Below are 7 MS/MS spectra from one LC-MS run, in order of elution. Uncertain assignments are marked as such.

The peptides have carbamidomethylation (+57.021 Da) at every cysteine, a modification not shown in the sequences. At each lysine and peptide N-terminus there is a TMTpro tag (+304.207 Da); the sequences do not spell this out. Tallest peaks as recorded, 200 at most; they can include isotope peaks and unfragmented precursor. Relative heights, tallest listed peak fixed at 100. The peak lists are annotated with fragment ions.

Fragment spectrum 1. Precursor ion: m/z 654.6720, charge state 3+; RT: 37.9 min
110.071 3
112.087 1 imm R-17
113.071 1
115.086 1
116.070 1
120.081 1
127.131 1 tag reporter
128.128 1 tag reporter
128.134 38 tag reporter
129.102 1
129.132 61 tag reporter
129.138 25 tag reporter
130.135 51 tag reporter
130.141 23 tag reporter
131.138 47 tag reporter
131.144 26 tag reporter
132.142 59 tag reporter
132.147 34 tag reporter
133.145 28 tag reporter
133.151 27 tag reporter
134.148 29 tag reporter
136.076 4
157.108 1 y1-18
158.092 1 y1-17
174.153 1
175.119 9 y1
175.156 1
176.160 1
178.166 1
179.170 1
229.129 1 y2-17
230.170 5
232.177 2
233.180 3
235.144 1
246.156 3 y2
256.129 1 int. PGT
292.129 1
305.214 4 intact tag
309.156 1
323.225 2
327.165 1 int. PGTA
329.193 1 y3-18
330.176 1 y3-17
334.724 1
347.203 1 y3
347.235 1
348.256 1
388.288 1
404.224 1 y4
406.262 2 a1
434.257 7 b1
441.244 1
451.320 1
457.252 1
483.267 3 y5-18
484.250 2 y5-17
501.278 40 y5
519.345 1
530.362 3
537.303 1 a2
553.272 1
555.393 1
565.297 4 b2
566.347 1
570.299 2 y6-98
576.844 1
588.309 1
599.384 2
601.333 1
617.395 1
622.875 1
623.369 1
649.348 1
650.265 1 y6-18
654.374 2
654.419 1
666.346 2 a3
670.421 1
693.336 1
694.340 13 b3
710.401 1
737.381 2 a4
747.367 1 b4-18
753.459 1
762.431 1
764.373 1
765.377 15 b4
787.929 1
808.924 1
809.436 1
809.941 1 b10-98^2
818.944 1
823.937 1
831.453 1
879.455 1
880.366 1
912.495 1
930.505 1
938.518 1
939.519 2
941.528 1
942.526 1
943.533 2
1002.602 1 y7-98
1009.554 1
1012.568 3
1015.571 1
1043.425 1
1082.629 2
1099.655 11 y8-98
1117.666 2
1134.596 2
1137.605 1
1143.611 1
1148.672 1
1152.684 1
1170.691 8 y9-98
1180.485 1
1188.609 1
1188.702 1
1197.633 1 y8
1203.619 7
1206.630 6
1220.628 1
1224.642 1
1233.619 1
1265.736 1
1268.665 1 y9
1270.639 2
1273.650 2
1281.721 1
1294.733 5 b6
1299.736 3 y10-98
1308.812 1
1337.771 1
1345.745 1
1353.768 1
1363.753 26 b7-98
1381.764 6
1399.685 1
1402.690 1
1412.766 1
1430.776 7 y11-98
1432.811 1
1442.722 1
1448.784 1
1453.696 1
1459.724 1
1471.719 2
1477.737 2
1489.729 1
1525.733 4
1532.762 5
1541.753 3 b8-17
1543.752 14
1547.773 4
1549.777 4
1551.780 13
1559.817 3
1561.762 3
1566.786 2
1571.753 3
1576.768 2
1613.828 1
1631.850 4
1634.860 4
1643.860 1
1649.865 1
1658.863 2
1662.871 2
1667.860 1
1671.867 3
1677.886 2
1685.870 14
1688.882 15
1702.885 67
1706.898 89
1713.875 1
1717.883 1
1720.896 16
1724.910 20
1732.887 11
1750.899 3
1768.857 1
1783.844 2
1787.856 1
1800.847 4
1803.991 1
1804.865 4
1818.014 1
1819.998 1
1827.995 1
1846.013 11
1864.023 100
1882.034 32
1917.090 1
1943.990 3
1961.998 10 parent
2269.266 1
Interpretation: EMEAPKS[Phospho]PGTAR
Est. probability: 99%
Other contenders: none close

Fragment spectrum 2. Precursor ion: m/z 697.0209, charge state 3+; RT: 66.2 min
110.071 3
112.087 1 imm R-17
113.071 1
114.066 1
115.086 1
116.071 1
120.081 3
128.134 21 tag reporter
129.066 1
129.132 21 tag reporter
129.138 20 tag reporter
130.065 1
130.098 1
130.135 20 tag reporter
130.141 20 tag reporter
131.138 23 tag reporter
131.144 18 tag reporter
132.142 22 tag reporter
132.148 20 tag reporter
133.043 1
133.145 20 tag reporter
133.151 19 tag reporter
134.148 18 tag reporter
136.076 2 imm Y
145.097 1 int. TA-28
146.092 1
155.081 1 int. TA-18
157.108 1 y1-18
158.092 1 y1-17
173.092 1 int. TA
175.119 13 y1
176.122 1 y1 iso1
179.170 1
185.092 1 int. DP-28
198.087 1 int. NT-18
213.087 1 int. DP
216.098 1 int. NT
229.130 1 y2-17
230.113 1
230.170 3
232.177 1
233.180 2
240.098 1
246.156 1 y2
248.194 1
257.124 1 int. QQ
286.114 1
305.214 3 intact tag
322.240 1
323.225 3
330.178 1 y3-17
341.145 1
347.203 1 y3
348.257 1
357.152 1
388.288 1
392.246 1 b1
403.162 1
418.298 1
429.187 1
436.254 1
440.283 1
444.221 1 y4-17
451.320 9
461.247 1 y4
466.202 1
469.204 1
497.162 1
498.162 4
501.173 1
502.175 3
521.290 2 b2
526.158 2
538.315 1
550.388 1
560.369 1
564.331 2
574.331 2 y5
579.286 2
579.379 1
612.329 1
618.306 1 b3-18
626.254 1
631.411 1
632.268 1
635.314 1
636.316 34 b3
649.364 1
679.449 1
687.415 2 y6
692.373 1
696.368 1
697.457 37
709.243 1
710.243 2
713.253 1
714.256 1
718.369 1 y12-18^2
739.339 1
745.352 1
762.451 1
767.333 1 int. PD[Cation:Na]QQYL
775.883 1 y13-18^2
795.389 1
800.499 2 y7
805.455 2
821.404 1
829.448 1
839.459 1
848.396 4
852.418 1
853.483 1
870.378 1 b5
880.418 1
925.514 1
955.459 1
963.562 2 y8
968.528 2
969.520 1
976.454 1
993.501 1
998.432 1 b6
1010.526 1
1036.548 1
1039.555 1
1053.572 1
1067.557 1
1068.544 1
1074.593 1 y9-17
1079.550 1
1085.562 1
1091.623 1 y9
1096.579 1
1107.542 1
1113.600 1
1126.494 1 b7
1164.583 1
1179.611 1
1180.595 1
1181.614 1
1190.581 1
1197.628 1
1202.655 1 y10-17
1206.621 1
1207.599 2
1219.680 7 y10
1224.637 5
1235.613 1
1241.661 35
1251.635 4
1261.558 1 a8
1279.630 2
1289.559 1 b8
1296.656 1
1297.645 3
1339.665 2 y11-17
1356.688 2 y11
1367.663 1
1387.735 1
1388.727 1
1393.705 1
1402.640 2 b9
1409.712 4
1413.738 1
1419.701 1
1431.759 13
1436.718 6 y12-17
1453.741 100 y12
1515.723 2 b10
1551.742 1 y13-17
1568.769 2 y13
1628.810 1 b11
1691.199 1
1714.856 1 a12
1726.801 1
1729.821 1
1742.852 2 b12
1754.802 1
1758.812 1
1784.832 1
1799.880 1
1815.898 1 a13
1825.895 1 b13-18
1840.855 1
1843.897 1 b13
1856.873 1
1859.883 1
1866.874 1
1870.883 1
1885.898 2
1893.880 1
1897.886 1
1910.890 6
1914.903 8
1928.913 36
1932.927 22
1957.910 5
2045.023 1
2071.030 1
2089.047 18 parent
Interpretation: SEDPDQQYLILNTAR with a sodium ion in place of a proton (+21.982 Da); the site is not settled
Est. probability: 90%
Other contenders: none close

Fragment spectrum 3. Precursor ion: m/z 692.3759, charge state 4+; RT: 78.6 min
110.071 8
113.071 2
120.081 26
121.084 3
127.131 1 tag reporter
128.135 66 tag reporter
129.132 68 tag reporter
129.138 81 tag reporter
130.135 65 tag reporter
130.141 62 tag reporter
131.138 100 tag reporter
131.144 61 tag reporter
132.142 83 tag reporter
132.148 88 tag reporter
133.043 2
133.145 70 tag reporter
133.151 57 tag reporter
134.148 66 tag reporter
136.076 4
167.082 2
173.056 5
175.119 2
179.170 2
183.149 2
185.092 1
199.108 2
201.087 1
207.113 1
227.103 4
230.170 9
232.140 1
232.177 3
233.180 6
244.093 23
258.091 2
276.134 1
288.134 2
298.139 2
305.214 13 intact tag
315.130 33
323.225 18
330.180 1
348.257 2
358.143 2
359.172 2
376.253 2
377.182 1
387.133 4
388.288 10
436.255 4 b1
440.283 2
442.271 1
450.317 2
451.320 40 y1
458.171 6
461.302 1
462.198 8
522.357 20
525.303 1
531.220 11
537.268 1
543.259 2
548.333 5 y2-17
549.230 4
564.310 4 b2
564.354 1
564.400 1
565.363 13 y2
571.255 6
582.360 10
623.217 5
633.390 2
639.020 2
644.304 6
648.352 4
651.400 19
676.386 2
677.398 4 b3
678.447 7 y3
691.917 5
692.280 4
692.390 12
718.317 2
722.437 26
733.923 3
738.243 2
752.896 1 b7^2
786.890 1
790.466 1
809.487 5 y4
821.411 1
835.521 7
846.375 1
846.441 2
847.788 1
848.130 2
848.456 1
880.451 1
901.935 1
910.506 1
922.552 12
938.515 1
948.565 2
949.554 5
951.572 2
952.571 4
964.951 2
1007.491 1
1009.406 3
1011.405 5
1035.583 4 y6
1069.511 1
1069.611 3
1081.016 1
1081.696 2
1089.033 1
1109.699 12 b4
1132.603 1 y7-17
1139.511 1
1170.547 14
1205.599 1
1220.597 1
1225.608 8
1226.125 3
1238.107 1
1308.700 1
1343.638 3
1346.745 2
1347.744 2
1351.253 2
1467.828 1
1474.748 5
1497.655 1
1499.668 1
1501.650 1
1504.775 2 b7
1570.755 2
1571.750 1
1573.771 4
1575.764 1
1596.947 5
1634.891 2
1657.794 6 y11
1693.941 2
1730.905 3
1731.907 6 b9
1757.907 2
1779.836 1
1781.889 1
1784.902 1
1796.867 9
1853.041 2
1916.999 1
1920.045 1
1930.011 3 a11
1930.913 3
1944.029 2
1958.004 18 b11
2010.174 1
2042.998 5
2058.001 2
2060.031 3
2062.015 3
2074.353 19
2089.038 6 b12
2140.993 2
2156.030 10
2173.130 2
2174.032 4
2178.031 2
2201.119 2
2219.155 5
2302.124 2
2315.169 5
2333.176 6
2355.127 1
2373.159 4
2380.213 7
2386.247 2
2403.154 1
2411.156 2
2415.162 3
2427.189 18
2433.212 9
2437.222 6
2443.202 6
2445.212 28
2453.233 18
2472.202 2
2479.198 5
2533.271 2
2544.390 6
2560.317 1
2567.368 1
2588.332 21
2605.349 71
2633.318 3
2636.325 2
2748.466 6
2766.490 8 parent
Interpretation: MQLKPMEINPEMLNK with a calcium ion in place of two protons (+37.947 Da); the site is not settled
Est. probability: 90%
Other contenders: none close

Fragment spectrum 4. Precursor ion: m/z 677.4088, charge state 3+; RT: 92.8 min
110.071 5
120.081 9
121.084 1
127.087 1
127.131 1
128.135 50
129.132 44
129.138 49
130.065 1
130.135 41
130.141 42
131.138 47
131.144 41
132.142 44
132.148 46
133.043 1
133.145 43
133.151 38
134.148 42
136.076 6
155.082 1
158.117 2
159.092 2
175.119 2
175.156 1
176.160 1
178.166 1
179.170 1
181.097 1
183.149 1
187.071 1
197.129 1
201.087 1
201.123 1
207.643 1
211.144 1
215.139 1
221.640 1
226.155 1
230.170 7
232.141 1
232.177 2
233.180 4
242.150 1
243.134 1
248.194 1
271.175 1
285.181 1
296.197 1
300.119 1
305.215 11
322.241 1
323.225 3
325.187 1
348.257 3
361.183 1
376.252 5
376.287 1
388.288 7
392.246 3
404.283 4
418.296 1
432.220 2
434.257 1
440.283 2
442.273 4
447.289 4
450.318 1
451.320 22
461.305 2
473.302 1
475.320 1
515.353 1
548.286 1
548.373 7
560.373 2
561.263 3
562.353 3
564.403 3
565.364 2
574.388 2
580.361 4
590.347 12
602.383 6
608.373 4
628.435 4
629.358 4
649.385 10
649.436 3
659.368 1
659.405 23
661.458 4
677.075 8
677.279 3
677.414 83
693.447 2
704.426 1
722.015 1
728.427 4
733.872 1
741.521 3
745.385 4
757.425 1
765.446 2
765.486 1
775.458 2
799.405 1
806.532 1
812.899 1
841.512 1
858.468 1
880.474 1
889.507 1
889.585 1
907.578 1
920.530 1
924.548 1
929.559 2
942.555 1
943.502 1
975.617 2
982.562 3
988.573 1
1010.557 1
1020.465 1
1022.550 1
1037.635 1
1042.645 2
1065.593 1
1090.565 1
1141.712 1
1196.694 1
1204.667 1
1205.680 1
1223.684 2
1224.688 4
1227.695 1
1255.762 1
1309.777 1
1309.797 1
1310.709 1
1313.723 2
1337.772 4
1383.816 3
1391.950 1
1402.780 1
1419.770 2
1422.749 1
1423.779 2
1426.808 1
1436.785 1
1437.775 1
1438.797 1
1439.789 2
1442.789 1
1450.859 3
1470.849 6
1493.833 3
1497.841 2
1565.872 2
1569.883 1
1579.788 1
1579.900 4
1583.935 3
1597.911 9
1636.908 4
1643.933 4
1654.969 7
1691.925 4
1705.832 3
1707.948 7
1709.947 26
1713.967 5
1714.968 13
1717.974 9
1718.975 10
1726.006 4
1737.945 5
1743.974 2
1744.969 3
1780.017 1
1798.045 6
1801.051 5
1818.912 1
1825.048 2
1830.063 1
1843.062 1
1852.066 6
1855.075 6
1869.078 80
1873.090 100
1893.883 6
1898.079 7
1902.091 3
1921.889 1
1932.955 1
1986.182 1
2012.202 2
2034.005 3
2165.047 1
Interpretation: no reliable match

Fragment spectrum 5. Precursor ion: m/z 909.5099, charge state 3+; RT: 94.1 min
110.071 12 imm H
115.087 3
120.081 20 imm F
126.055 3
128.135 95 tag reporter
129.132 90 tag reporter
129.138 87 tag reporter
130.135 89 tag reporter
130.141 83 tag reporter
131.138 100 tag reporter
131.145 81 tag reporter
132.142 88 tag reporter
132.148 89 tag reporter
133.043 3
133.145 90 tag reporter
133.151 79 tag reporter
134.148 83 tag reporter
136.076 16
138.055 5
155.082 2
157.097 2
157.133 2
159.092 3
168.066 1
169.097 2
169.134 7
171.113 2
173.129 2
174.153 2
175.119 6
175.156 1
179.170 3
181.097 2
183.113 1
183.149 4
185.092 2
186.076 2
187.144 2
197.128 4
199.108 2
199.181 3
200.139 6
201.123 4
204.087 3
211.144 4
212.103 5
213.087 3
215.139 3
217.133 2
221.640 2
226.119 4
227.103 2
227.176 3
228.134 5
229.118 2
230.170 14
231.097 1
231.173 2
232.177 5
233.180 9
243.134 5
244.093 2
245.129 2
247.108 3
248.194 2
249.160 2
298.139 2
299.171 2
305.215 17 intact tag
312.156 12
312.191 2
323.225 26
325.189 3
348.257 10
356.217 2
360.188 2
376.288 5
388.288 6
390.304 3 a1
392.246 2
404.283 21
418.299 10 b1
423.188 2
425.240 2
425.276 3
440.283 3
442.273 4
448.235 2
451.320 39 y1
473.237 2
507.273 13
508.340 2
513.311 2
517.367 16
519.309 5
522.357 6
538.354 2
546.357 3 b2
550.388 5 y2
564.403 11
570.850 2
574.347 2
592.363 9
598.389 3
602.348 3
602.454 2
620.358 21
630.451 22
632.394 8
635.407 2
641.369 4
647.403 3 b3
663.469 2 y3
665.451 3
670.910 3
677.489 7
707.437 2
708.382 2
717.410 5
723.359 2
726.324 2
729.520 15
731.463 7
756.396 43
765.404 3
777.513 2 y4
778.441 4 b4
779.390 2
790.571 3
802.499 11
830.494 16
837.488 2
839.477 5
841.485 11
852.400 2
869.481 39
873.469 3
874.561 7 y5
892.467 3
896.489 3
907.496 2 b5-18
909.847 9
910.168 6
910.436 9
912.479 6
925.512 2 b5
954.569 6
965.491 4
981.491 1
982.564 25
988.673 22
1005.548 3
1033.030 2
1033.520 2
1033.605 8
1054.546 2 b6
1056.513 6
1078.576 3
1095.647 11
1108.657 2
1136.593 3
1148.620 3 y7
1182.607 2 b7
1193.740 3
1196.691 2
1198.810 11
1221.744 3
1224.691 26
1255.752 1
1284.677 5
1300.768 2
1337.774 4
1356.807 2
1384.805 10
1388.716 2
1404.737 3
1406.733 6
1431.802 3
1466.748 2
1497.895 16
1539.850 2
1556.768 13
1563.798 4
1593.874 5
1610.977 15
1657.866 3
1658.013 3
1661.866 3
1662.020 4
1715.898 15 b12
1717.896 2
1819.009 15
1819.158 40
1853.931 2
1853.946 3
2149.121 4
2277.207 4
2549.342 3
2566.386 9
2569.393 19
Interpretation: IQTMFEQLALVDHPNIVK and a sodium ion in place of a proton (+21.982 Da), position not fixed by the fragments
Est. probability: 40%
Other contenders: none close

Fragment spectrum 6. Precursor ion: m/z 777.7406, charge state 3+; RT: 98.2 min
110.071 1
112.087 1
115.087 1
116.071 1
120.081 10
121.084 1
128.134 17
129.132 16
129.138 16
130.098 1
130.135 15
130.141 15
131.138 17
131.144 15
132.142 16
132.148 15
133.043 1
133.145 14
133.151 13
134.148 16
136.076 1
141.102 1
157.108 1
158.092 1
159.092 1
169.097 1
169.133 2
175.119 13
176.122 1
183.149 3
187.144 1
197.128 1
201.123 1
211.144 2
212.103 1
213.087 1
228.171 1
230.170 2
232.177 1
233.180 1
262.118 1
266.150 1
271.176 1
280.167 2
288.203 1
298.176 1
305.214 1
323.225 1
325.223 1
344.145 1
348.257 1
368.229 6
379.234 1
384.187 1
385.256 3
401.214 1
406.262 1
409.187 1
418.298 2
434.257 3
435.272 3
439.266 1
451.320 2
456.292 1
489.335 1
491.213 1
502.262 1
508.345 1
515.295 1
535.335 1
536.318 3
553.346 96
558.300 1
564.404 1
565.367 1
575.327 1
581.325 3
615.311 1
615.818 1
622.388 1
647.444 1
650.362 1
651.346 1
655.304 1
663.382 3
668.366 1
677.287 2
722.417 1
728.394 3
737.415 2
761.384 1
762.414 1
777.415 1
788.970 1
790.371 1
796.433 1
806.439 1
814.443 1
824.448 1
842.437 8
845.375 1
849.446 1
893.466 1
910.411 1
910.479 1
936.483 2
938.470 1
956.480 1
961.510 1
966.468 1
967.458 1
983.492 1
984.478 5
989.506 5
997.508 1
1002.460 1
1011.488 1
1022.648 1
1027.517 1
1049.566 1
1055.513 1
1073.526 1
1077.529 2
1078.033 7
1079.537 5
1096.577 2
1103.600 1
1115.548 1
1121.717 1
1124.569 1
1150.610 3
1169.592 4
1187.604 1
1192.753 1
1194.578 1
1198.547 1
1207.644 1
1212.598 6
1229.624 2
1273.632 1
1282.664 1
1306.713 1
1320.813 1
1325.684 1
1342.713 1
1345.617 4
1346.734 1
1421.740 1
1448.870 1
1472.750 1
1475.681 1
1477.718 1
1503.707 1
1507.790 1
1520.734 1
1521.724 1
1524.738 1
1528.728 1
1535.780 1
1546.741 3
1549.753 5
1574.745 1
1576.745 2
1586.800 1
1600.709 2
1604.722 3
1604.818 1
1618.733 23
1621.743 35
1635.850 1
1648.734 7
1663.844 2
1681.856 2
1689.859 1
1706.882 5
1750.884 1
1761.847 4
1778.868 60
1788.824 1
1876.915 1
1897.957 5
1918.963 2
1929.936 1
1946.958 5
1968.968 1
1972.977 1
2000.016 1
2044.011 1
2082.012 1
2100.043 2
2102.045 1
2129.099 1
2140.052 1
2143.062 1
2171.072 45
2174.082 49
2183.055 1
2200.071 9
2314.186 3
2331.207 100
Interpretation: no peptide assigned

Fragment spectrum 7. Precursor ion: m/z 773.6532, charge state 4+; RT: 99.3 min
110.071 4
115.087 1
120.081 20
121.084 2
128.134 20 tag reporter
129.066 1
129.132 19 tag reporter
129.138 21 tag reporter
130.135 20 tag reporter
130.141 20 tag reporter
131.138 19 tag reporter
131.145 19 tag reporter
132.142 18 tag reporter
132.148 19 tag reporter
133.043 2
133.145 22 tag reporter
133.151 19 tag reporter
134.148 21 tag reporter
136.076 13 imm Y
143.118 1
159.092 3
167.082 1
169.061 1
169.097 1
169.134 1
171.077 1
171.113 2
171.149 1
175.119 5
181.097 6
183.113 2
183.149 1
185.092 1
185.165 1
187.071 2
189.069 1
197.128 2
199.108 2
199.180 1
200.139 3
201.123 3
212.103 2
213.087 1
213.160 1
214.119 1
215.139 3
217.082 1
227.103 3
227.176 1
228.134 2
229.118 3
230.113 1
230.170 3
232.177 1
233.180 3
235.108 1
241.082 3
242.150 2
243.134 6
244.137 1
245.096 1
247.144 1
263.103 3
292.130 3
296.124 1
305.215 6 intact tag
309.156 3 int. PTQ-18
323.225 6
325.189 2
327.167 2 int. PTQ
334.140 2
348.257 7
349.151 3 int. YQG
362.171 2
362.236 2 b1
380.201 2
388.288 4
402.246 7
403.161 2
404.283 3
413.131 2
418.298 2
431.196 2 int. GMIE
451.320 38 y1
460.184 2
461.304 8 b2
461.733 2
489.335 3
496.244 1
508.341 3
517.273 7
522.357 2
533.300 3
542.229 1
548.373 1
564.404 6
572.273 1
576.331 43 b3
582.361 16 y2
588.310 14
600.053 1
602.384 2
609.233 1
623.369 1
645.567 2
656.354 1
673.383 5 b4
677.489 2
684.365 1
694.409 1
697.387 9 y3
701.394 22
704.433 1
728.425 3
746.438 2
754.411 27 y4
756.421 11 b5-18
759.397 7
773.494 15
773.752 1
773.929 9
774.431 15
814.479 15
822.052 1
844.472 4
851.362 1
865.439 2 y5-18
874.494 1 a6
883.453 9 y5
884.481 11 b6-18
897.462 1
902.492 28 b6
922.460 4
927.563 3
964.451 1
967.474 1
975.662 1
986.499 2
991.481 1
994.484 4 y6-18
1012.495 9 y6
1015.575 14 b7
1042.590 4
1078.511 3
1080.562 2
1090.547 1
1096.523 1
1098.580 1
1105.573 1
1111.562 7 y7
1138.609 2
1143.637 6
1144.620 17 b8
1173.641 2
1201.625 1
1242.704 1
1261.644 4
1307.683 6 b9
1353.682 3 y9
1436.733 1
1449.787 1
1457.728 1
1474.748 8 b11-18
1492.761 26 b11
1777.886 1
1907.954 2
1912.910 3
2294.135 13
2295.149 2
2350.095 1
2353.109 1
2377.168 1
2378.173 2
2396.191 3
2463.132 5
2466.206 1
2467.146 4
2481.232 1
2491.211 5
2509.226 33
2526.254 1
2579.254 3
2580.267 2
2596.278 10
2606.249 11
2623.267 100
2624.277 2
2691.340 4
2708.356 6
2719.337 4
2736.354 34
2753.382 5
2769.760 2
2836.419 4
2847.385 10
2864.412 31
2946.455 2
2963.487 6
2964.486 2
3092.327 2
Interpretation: GVDPTQIEYQGMIEIVEEGDMK with an M+2 precursor
Est. probability: 90%
Other contenders: none close

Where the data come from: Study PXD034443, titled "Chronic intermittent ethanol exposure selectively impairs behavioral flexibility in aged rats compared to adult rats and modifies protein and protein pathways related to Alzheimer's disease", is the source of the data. Taxonomy: Rattus norvegicus. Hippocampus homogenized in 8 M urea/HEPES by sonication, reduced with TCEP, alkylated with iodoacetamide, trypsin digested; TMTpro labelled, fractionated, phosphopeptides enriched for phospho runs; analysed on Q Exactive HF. Sample conditions: material: hippocampus; time: aged (70 weeks old at start); tmt mix: ethanol gavage and water gavage rats; fraction: 15. Peptides were generated by digestion with trypsin. Data acquired on Q Exactive HF.